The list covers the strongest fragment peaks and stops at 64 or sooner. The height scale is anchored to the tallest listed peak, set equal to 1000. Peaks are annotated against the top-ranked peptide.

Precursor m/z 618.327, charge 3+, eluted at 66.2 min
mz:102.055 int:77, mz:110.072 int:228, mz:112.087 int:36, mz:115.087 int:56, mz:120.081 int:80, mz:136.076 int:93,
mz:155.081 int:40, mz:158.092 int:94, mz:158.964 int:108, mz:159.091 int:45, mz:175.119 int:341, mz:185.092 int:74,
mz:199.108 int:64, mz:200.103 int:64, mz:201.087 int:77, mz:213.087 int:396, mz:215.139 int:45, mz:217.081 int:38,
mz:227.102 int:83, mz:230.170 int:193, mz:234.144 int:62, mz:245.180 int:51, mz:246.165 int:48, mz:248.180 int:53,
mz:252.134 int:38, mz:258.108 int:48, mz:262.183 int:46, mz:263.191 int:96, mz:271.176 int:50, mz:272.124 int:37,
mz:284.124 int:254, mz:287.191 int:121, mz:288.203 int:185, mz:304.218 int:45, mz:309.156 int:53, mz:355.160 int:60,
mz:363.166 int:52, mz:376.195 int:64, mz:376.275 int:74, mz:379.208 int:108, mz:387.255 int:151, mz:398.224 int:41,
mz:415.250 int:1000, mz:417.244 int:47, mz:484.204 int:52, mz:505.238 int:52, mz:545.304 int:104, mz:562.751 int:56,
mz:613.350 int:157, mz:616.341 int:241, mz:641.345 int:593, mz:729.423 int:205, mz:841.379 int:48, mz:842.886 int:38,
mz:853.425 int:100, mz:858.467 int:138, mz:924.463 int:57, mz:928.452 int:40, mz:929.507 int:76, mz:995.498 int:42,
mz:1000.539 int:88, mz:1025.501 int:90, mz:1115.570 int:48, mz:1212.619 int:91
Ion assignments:
* 175.119 = y1 +R
* 288.203 = y2 +L
* 417.244 = y3 +E
* 545.304 = y4 +Q
* 616.341 = y5 +A
* 729.423 = y6 +L
* 858.467 = y7 +E
* 929.507 = y8 +A
* 1000.539 = y9 +A
* 1115.570 = y10 +D
* 1212.619 = y11 +P
* 287.191 = b1 +[TMT6plex]-G
* 415.250 = b2 +Q
* 641.345 = b4 +PE
* 853.425 = b6 +PD
* 924.463 = b7 +A
* 995.498 = b8 +A
* 158.092 = y1-NH3
* 271.176 = y2-NH3
* 398.224 = b2-NH3
* 387.255 = a2
* 613.350 = a4
* 185.092 = PD-CO internal
* 199.108 = PE-CO internal
* 200.103 = AQ internal
* 201.087 = AE internal
* 213.087 = PD internal
* 227.102 = PE internal
* 258.108 = QE internal
* 272.124 = AAE internal
* 284.124 = PDA internal
* 355.160 = QPE internal
* 484.204 = PDAAE internal
* 102.055 = immonium E
* 112.087 = immonium R-NH3
* 230.170 = whole tag
ID: [TMT6plex]-GQPEPDAAELAQELR
Certainty: very likely
Close rivals: none close
Molecular formula: C76[13C]4H130N21[15N]O28
Share of listed intensity explained: 75%
Backbone bonds with an ion: 13 of 14
Order not shown by the fragments: P3-E4

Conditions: The analysed material came from Mus musculus. Sample details: material: CD4+ T cell blasts; extract: streptavidin affinity purification; mixed: p110δ-AviTag vs control pull-down, unstimulated vs TCR-stimulated. The enzyme used for digestion was trypsin. Instrument and fragmentation method: Q Exactive Plus, HCD.